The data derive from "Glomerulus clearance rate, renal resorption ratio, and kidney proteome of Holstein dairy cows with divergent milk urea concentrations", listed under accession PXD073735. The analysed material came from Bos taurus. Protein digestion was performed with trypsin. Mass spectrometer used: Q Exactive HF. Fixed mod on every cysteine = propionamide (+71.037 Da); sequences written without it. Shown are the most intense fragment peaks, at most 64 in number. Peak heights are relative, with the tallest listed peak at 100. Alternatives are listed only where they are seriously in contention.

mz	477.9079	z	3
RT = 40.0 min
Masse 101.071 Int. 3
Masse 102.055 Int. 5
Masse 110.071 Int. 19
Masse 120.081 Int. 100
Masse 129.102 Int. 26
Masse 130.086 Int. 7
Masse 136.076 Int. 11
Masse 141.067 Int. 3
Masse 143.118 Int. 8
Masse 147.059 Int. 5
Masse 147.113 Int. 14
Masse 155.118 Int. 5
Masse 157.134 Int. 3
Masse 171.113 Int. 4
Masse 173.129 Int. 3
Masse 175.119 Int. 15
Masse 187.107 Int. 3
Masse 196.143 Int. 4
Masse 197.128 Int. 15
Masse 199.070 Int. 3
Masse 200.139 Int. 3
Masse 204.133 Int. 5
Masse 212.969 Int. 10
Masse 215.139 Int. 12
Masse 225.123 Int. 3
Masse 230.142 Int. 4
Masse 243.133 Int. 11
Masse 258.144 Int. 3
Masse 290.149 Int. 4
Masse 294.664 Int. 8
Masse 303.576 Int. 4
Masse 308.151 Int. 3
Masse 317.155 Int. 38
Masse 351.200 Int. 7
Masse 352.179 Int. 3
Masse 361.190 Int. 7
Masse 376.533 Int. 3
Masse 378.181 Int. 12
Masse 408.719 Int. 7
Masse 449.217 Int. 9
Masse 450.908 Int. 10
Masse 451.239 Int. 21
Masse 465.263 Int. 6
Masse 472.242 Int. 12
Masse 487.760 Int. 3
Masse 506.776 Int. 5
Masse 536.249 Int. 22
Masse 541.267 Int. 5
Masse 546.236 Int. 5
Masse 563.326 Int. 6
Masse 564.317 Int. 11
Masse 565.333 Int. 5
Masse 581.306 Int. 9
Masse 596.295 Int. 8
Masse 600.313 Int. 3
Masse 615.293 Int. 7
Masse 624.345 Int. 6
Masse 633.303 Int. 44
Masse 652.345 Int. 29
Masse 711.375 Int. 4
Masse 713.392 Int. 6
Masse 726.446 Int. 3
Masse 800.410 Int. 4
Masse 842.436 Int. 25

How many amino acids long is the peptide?
Its length is 13 residues.

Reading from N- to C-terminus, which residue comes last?
Residue: lysine (K).

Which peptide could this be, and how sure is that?
KYFAAAFPSACGK, 99%

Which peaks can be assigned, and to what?
147.113 y1, 204.133 y2, 378.181 y3, 449.217 y4, 536.249 y5, 633.303 y6, 317.155 y6²⁺, 581.306 b5, 652.345 b6, 129.102 y1-H2O, 130.086 y1-NH3, 187.107 y2-NH3, 615.293 y6-H2O, 308.151 y6-H2O²⁺, 290.149 int. FAA, 361.190 int. FAAA, 120.081 imm F, 136.076 imm Y